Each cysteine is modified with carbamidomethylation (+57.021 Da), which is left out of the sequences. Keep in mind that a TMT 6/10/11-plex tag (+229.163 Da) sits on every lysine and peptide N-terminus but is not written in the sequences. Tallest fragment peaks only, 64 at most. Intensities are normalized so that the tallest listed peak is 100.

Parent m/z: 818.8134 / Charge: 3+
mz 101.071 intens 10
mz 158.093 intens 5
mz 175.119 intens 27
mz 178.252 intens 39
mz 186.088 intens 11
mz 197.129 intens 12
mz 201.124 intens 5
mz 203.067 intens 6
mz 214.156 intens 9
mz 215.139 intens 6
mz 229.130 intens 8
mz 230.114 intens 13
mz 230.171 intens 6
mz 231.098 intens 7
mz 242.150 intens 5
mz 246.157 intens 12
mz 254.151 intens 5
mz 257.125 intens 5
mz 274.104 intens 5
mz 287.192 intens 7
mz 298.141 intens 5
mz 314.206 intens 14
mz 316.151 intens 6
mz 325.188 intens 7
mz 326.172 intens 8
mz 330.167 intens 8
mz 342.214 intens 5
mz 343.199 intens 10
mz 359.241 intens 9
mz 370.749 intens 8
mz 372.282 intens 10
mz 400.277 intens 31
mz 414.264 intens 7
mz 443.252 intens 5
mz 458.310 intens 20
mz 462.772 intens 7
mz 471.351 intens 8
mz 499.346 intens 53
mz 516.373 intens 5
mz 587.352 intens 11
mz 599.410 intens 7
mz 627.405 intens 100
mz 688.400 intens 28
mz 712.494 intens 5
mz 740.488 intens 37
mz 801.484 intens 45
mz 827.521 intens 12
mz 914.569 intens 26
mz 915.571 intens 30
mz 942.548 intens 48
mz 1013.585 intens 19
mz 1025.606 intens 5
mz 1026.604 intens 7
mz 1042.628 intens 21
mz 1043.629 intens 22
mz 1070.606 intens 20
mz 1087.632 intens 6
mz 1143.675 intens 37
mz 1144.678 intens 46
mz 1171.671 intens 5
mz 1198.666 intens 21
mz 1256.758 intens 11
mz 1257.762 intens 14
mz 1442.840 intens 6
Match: GLVQISDAGQLTQILTEVIAR, 99%
Theoretical neutral mass: 2453.4056 Da
Cleavages seen: 20 of 20
From protein: Aspartyl/glutamyl-tRNA(Asn/Gln) amidotransferase subunit B (gatB, B8FXM2)
Position in protein: 414-434
Residues whose order the peaks leave open: none
Assigned peaks:
  101.07 immonium Q
  158.09 y1-NH3
  175.12 y1
  186.09 int. GQ
  197.13 int. LT-H2O
  201.12 int. IS
  203.07 int. SD
  214.16 int. QI-CO
  215.14 int. LT
  229.13 y2-NH3
  230.11 int. TQ
  230.17 intact tag
  231.10 int. TE
  242.15 int. QI
  246.16 y2
  257.13 int. AGQ
  274.10 int. SDA
  287.19 b1
  298.14 int. ISD-H2O
  316.15 int. ISD
  325.19 int. QLT-H2O
  330.17 int. TEV
  342.21 y3-NH3
  343.20 int. QLT
  359.24 y3
  372.28 a2
  400.28 b2
  443.25 int. LTEV
  458.31 y4
  471.35 a3
  499.35 b3
  587.35 y5
  599.41 a4
  627.41 b4
  688.40 y6
  712.49 a5
  740.49 b5
  801.48 y7
  827.52 b6
  914.57 y8
  942.55 b7
  1013.59 b8
  1025.61 y9-NH3
  1042.63 y9
  1043.63 y9 13C
  1070.61 b9
  1143.68 y10
  1144.68 y10 13C
  1198.67 b10
  1256.76 y11
  1257.76 y11 13C

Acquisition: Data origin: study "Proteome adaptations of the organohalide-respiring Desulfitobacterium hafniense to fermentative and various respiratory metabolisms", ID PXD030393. Sampled organism(s): Desulfitobacterium hafniense DCB-2. Conditions of this sample: strain: DCB-2; material: cells; extract: OFF-Gel peptide fraction; fraction: 01. Cleavage enzyme: trypsin. These are HCD spectra acquired on Orbitrap Fusion Lumos.